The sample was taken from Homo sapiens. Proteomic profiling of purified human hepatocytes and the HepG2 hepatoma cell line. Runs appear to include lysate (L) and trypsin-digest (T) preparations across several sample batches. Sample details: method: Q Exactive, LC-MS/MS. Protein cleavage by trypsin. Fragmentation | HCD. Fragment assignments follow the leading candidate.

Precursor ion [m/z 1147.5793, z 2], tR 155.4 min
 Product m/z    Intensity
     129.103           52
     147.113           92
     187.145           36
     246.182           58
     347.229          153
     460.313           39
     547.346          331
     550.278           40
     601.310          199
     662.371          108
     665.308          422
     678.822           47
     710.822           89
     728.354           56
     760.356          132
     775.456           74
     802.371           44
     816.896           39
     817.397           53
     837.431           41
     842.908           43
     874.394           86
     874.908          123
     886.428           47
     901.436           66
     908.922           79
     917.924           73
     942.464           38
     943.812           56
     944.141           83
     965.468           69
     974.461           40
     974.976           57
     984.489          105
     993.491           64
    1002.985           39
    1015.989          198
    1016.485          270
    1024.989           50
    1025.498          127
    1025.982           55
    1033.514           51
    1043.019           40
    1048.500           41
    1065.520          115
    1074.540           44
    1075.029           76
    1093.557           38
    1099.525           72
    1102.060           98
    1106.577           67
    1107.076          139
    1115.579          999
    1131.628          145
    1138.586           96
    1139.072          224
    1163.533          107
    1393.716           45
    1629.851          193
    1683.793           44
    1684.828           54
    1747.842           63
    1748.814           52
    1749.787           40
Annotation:
129.103: y1-H2O
147.113: y1
246.182: y2
347.229: y3
460.313: y4
547.346: y5
550.278: b4
601.310: b5-CH4SO
662.371: y6
665.308: b5
710.822: b11++
760.356: b12++
775.456: y7
802.371: b6
816.896: b13++
817.397: b13++ iso1
837.431: b7-CH4SO
901.436: b7
908.922: b15-H2O++
917.924: b15++
965.468: b16-H2O++
974.461: b16++
1015.989: b17-H2O++
1016.485: b17-NH3++
1024.989: b17++
1048.500: b8
1065.520: b18-H2O++
1115.579: precursor-CH4SO++
1131.628: y10
1139.072: precursor-NH3++
1163.533: b9
1393.716: y12
1629.851: y14
Best match: M[+15.9949]RFVDHVFDEQVIDSLTVK
Certainty: near certain
Explained intensity: 70%; Cleavages seen: 14 of 18; Observed mass: 2293.144 Da